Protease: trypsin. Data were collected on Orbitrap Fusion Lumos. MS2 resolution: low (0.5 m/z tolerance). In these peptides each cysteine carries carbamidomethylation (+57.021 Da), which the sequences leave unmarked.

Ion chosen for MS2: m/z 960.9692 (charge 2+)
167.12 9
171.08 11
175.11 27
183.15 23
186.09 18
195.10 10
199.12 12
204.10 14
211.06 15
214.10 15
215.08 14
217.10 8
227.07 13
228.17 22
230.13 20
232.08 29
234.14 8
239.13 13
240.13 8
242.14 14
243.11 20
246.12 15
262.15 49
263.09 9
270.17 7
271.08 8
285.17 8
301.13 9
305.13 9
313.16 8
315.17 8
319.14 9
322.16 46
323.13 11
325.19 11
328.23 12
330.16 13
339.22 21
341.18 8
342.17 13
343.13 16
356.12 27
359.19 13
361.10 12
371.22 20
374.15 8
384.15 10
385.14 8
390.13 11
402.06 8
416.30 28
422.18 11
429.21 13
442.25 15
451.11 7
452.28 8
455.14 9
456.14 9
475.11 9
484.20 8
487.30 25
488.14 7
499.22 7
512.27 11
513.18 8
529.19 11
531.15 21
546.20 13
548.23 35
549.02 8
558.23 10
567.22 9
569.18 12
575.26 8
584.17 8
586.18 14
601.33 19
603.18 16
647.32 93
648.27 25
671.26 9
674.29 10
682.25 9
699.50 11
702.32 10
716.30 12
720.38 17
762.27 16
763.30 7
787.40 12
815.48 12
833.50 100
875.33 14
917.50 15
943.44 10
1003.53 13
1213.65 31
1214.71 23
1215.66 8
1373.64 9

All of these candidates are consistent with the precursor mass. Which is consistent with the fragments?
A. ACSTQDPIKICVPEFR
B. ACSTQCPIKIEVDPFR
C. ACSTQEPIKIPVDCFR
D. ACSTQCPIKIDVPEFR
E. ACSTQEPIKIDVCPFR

It is D, ACSTQCPIKIDVPEFR.

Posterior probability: 99%
Fragment assignments:
175.11 y1+
204.10 a2+
214.10 b2-H2O+
232.08 b2+
301.13 b3-H2O+
305.13 y2-NH3+
319.14 b3+
322.16 y2+
402.06 b4-H2O+
451.11 y3+
531.15 b5-NH3+
548.23 y4+ or b5+
647.32 y5+
648.27 y5+ isotope
762.27 y6+
763.30 y6+ isotope
875.33 y7+
1003.53 y8+
1213.65 y10+
1214.71 y10+ isotope
1373.64 b12+ or y11+